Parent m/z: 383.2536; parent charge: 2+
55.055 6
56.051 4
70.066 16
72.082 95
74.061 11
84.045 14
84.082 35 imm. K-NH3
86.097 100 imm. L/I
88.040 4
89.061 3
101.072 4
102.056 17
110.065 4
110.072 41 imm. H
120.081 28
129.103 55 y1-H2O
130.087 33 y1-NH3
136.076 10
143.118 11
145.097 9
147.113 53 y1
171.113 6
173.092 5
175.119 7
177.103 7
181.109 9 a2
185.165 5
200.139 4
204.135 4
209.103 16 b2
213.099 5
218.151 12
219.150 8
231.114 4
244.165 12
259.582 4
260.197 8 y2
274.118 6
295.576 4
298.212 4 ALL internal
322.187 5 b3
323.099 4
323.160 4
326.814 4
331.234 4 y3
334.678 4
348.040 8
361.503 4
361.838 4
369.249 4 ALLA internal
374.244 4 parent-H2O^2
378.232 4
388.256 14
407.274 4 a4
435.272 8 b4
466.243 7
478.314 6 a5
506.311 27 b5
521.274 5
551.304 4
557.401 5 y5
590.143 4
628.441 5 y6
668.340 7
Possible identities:
1. HALLAIK, 0.99
PTMs: none | Theoretical neutral mass: 764.4909 Da | Error: +2.3 ppm | Share of listed intensity explained: 51% | Bonds covered: 6 of 6 | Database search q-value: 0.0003 | Protein's organism: Saccharomyces cerevisiae

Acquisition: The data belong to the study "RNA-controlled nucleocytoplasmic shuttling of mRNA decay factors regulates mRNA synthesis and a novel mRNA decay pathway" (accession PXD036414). The sample under study is from Saccharomyces cerevisiae. Sample conditions: treatment: anti-FLAG pull-down (bait Xrn1-FLAG); extract: SDS-PAGE in-gel tryptic digest. The protein sample was treated with trypsin for digestion. Fragment spectra were generated by HCD and measured on Q Exactive.